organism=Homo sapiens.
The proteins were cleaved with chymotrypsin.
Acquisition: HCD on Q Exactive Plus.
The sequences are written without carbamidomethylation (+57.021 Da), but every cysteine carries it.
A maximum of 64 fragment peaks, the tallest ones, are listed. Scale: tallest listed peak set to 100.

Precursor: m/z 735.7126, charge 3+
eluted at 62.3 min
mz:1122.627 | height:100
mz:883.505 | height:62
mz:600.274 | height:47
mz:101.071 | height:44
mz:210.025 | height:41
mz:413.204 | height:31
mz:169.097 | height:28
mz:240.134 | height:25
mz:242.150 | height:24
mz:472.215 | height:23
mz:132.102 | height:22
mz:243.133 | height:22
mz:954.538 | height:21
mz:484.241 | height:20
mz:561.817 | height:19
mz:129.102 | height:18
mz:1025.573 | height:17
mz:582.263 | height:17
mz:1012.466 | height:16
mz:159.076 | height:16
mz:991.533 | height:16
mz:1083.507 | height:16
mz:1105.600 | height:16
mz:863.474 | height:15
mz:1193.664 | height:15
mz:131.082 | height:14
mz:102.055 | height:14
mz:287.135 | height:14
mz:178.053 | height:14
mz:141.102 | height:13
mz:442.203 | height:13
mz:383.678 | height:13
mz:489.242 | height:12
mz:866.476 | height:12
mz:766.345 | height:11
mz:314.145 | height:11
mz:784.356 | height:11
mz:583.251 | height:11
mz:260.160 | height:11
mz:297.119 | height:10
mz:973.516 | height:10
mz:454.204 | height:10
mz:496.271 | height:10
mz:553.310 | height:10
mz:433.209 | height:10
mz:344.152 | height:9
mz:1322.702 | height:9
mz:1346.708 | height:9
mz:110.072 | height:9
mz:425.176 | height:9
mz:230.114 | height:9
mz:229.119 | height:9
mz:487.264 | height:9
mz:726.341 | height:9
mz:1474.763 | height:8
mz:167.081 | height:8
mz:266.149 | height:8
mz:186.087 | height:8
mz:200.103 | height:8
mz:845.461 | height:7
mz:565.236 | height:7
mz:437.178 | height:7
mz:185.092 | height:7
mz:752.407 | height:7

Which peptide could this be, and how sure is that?
SAQGGAQPSVEAPAAPRPTATQL
Match probability: 99%

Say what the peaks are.
1122.63 is y11, 883.51 is y8, 600.27 is b7, 101.07 is Imm-Q, 413.20 is int. PSVE, 169.10 is int. AP, 240.13 is int. APA, 242.15 is y2-H2O, 472.22 is b6, 132.10 is y1, 243.13 is y2-NH3, 954.54 is y9, 484.24 is int. PSVEA, 561.82 is y11^2+, 1025.57 is y10, 582.26 is b7-H2O, 1012.47 is b11, 159.08 is b2, 1083.51 is b12, 1105.60 is y11-NH3, 1193.66 is y12, 131.08 is a2, 102.06 is Imm-E, 287.14 is b3, 141.10 is int. AP-CO, 866.48 is y8-NH3, 766.35 is b9-H2O, 314.15 is int. AQGG, 784.36 is b9, 583.25 is b7-NH3, 260.16 is y2, 454.20 is b6-H2O, 553.31 is y11-NH3^2+, 1322.70 is y13, 230.11 is int. TQ, 229.12 is int. VE, 167.08 is int. PS-H2O, 186.09 is int. QG, 200.10 is int. AQ, 185.09 is int. PS

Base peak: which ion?
m/z 1122.627 is identified as y11, representing the last 11 residues (PAAPRPTATQL), charge 1+.